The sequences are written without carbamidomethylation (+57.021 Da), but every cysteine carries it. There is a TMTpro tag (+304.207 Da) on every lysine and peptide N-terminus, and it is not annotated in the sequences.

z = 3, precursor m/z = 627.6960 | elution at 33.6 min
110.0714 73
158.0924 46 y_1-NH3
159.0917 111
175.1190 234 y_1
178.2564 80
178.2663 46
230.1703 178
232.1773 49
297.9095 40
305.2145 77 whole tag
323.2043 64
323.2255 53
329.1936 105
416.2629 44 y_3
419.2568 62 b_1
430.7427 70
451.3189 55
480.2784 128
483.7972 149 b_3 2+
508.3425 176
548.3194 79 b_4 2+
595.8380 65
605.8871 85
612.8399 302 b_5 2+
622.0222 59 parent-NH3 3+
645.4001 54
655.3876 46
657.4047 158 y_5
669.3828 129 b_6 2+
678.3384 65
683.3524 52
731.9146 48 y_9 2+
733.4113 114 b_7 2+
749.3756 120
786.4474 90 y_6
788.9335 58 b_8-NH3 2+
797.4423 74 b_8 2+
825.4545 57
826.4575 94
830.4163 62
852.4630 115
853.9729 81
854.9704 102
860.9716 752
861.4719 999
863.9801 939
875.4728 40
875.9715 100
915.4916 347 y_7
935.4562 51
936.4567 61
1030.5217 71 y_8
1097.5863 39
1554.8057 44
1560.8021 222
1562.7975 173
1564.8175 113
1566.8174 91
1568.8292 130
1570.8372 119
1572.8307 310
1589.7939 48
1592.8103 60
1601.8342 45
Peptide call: NKDEEIQQLR
Match confidence: 0.99
Lower-ranked matches: none close
Error: +2.6 ppm
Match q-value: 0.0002
Taxon: Mus musculus
Observed mass: 1880.066 Da

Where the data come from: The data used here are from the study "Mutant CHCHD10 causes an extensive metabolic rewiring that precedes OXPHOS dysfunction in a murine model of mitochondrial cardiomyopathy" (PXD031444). The analysed material came from Mus musculus. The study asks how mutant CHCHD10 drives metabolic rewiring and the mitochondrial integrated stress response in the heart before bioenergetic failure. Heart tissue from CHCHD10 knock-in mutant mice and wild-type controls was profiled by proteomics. The sample: material: heart. Cleaved with trypsin. Run on Orbitrap Fusion Lumos, fragmented with HCD.